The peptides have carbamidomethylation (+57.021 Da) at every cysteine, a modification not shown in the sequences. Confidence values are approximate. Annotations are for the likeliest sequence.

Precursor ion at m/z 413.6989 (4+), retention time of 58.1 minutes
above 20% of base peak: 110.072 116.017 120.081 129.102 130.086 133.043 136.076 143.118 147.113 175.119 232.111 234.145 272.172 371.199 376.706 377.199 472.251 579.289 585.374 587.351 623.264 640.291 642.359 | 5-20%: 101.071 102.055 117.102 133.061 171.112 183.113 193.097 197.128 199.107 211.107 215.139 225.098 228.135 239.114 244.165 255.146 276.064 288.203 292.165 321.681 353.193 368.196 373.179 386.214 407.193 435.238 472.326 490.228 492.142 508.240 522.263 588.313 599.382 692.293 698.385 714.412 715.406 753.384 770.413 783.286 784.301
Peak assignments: 147.113 y1; 234.145 y2; 371.199 y3; 472.251 y4; 642.359 y6; 321.681 y6²⁺; 770.413 y7; 435.238 y8²⁺; 292.165 b2; 407.193 b3; 508.240 b4; 623.264 b5; 783.286 b6; 129.102 y1-H2O; 130.086 y1-NH3; 353.193 y3-H2O; 753.384 y7-NH3; 376.706 y7-H2O²⁺; 377.199 y7-NH3²⁺; 490.228 b4-H2O; 143.118 internal GL-CO; 171.112 internal GL; 197.128 internal LT-H2O; 215.139 internal LT; 225.098 internal HS; 228.135 internal VQ; 239.114 internal TH; 276.064 internal DC; 492.142 internal N(+0.98)TDC; 101.071 imm Q; 110.072 imm H; 133.043 imm C(cam); 136.076 imm Y
Call: KYN(+0.98)TDCVQGLTHSK
Assignment confidence: almost certain
Modifications: deamidation on N3
Elemental formula: C69H110N20O25S
Calculated monoisotopic mass: 1650.7672 Da
Error: -0.4 ppm
Cleavages seen: 11 of 13
From protein: Sodium/potassium-transporting ATPase subunit alpha-3 (Atp1a3, Q6PIC6)
Organism: Mus musculus
Neutral mass: 1650.766 Da

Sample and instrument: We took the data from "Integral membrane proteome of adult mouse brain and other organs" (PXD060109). organism=Mus musculus. Conditions of this sample: genotype: wild type; material: forebrain; extract: integral membrane fraction (carbonate-extracted); time: adult. Enzyme: trypsin.